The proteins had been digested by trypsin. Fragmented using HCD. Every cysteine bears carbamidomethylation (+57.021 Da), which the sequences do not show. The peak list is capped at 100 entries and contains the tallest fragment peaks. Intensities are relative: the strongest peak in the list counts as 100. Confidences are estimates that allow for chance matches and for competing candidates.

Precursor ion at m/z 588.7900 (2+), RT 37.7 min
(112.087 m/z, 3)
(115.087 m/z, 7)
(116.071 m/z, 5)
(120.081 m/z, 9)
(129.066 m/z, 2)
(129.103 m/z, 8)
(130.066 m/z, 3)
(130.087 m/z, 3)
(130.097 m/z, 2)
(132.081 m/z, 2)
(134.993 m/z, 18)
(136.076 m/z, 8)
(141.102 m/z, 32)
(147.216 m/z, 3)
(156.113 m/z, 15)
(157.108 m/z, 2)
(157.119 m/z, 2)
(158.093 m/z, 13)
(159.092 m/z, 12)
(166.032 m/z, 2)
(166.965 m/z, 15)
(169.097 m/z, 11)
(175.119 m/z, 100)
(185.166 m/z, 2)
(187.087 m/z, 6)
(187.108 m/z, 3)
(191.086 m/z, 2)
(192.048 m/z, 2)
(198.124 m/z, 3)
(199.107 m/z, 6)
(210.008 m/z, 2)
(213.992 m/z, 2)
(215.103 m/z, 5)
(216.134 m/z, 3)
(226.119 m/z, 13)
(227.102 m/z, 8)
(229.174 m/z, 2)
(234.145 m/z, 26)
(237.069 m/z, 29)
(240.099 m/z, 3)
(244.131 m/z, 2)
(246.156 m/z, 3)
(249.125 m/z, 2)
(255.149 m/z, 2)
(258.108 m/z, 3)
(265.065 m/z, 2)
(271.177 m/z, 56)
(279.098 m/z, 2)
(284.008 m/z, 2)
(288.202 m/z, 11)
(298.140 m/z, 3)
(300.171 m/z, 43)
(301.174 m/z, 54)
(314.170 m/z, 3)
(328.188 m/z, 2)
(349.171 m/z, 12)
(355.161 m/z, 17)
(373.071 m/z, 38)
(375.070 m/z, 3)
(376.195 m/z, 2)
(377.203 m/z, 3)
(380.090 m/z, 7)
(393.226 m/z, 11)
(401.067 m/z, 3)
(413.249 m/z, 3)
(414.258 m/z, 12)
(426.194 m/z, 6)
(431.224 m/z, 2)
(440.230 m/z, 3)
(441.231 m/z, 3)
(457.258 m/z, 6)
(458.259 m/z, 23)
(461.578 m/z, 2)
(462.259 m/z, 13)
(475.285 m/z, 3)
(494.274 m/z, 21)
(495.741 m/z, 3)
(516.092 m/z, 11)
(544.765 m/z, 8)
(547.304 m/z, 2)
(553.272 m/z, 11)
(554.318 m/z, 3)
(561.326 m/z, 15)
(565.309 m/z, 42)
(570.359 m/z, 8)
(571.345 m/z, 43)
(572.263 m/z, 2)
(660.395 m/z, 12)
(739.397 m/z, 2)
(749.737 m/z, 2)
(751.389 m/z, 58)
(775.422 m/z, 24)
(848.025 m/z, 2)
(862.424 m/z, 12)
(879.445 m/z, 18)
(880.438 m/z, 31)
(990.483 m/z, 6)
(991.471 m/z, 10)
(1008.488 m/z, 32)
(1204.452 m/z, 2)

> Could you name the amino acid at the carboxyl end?
R, that is, arginine.

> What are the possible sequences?
APQ(deam)QWATFAR (90%)

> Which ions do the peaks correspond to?
175.119 y1, 246.156 y2, 393.226 y3, 494.274 y4, 565.309 y5, 751.389 y6, 376.195 y6++, 879.445 y7, 440.230 y7++, 1008.488 y8, 553.272 y9++, 169.097 b2, 298.140 b3, 426.194 b4, 157.108 y1-H2O, 158.093 y1-NH3, 547.304 y5-H2O, 862.424 y7-NH3, 431.224 y7-H2O++, 990.483 y8-H2O, 991.471 y8-NH3, 495.741 y8-H2O++, 544.765 y9-NH3++, 141.102 a2, 355.161 internal-PQ(deam)Q, 112.087 immonium R-NH3, 120.081 immonium F, 159.092 immonium W

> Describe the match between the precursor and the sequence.
A theoretical m/z of 588.7935 puts the error at -5.9 ppm.

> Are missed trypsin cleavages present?
Count: 0.

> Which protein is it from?
Large ribosomal subunit protein uL13m (MRPL13, Q9BYD1), residues 7 to 16.